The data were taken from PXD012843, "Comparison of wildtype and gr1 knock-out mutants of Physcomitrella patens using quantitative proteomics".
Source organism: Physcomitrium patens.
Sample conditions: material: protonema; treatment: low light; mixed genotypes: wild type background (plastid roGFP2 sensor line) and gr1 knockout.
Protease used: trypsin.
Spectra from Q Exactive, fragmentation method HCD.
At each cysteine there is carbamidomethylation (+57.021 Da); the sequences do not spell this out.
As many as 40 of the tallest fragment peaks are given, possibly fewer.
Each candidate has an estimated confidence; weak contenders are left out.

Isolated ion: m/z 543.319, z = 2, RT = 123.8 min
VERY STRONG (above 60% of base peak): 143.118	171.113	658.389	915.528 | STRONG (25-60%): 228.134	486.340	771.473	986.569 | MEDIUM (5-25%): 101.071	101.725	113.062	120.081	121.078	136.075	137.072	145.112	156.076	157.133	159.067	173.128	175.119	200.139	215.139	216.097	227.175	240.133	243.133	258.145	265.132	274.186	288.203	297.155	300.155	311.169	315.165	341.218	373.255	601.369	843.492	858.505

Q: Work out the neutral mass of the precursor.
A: 1084.623 Da; that is (m/z − 1.00728) times 2.

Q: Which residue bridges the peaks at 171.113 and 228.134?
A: gap=57.021; residue=glycine (G); residue mass=57.021

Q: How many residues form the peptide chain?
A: Residue count: 11.

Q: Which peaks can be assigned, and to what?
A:
ion	m/z
y(1)	175.119
y(2)	274.186
y(3)	373.255
y(4)	486.340
y(5)	601.369
y(6)	658.389
y(7)	771.473
y(8)	858.505
y(9)	915.528
y(10)	986.569
b(2)	171.113
b(3)	228.134
b(4)	315.165
b(4)-H2O	297.155
a(2)	143.118
a(3)	200.139
int. AGS	216.097
int. GSL-H2O	240.133
int. GSL	258.145

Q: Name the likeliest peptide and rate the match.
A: VAGSLGDLVVR [99%]

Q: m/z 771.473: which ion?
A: The identity of the m/z 771.473 peak is y(7): the last 7 residues (LGDLVVR), charge 1+.

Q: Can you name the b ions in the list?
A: b2, b3 and b4.

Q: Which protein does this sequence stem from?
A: FAD-binding PCMH-type domain-containing protein (LOC112283902, A0A2K1KH35), residues 208 to 218.